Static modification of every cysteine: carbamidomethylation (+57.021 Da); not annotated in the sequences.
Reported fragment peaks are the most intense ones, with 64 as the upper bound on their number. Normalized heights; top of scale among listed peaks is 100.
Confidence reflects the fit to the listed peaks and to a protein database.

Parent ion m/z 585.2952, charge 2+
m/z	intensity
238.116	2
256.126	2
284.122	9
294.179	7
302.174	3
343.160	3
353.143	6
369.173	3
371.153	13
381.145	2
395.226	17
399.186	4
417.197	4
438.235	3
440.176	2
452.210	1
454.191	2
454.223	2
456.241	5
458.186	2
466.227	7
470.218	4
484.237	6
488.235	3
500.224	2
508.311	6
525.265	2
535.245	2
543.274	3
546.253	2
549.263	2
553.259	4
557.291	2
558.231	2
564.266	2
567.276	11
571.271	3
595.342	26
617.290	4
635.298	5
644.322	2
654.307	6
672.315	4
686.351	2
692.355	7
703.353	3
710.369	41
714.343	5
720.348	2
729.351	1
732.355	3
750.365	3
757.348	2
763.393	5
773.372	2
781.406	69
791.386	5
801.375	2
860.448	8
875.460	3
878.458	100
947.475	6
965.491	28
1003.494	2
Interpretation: GFSPADSLTFK (prob. 99%)
Mods: none | Precursor error: -0.5 ppm | Explained intensity: 72% | Bonds covered: 8 of 10 | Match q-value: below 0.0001 | Measured neutral mass: 1168.576 Da | Order taken from the database: G1-F2, F10-K11
Fragment assignments: int(SPA-H2O) at 238.12; int(SPA) at 256.13; int(PAD) at 284.12; y2 at 294.18; int(SPAD) at 371.15; y3 at 395.23; int(DSLT) at 417.20; int(PADSL) at 484.24; y4 at 508.31; y5 at 595.34; y6-H2O at 692.36; y6 at 710.37; b8-H2O at 757.35; y7-H2O at 763.39; y7 at 781.41; y8-H2O at 860.45; y8 at 878.46; y9-H2O at 947.48; y9 at 965.49

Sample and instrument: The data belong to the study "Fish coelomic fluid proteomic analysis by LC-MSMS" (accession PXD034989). The peptides come from proteins digested with trypsin. Recorded on timsTOF Pro.